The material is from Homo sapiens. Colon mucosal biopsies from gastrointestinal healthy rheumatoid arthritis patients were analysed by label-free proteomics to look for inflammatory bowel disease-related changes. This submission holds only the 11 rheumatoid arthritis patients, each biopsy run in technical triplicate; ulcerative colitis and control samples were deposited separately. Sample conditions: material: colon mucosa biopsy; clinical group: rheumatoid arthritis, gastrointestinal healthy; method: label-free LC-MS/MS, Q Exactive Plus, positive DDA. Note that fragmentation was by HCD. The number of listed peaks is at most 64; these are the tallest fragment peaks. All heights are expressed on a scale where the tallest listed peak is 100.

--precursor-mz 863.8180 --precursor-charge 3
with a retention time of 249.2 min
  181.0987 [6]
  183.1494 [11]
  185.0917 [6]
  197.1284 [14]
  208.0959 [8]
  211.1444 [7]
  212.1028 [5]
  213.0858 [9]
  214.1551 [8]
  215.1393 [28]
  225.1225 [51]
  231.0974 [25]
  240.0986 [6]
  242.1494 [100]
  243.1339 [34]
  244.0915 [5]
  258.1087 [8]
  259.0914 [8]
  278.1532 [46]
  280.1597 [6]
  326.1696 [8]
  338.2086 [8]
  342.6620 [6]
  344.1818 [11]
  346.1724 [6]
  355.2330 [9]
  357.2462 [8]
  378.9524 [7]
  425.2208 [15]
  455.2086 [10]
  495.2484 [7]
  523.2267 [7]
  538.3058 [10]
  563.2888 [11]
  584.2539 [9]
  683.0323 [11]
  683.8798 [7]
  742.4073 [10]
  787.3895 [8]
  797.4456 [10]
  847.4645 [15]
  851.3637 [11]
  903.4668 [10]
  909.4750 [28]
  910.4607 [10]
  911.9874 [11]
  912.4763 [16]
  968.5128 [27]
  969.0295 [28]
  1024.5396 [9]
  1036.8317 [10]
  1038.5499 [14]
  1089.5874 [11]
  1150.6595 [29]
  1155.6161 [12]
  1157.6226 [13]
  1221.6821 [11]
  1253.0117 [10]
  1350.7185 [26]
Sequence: [Acetyl]-ITRLQLETEIEALKEELLFMK
Probability correct: 90%
Modifications: acetylation on the N-terminus
Chemical formula: C117H197N27O36S
Calculated monoisotopic mass: 2588.4135 Da
Explained intensity: 29%
From protein: Keratin, type I cytoskeletal 18 (KRT18, P05783)
Precursor neutral mass: 2588.432 Da
Peak annotations:
ion	m/z
y2	278.1532
y9	1150.6595
y7	909.4750
y16^2+	968.5128
y11	1350.7185
y14^2+	847.4645
y3	425.2208
y10	1221.6821
y15^2+	911.9874
int(LET)	344.1818
y15-NH3^2+	903.4668
y4	538.3058
int(LQL)	355.2330
int(LET-H2O)	326.1696